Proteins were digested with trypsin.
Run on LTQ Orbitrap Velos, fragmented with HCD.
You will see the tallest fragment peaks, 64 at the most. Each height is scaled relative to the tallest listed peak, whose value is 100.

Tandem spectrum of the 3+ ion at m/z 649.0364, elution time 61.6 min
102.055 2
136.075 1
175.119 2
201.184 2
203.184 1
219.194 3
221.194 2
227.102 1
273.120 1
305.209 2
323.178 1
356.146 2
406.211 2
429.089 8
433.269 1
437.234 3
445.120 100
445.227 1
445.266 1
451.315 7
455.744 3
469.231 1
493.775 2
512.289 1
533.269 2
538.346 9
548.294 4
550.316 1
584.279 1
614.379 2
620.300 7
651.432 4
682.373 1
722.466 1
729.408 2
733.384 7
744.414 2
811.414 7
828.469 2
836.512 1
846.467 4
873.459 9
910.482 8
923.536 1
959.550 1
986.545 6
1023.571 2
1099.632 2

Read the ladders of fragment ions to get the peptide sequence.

The precursor at m/z 649.0364 with charge 3+ has a neutral mass of 1944.087 Da.

y ladder, starting at 19.018 for water plus a proton, read from the C-terminus:
y1 175.119: +156.101 = R
y? 533.269: +358.150 = an unassigned stretch
y? 620.300: +87.031 = S
y? 733.384: +113.084 = L/I
y? 846.467: +113.083 = L/I
y? 959.550: +113.083 = L/I
MH+ minus the last y ion: 985.54 = an unassigned stretch

The b series goes from the N-terminus, and its starting value is a proton (1.007):
b1 433.269: +432.262 = Q with the terminal +304.21
b2 548.294: +115.025 = D
b4 744.414: +196.120 = a gap that could be P + V
b5 873.459: +129.045 = E
b6 986.545: +113.086 = L/I
b7 1099.632: +113.087 = L/I

From these steps alone: [+304.2054]-QD(196.120 Da)ELLLLS(358.150 Da)R. I and L are not distinguished.

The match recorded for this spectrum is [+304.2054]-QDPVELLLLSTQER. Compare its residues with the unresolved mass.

- PV: calculated 196.121, observed 196.120
- TQE: calculated 358.149, observed 358.150
Its calculated mass is 1944.083 Da, and the precursor gives 1944.087.

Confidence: 0.99
Assigned peaks:
175.12: y(1)
533.27: y(4)
620.30: y(5)
733.38: y(6)
846.47: y(7)
959.55: y(8)
433.27: b(1)
548.29: b(2)
744.41: b(4)
873.46: b(5)
986.55: b(6)
1099.63: b(7)
102.06: immonium E
305.21: tag ion